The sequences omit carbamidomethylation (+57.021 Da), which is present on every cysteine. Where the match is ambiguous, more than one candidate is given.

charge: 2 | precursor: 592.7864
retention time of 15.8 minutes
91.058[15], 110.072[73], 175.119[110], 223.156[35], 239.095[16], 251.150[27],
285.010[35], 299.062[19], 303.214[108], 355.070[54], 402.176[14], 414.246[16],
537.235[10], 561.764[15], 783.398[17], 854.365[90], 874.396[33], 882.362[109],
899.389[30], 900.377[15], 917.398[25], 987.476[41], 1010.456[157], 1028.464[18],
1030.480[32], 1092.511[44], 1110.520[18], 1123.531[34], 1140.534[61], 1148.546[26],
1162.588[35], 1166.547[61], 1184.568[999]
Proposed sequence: HLEYTSEKR + a sodium ion in place of a proton (+21.982 Da) (site open)
Match confidence: 0.90
From protein: Elongation factor Tu (tufA, A0A0B7GXP9); Precursor neutral mass: 1183.558 Da
Assigned peaks: 110.07 is immonium H | 175.12 is y1 | 223.16 is a2 | 251.15 is b2 | 303.21 is y2 | 402.18 is b3 | 414.25 is y3-H2O | 783.40 is y6 | 854.37 is a7 | 882.36 is b7 | 917.40 is y7-NH3 | 1010.46 is b8 | 1030.48 is y8-NH3 | 1184.57 is prec

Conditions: The sample: organism: Treponema phagedenis; material: cell pellet. Cleavage enzyme: trypsin. The mass spectrometer used for acquisition was Q Exactive.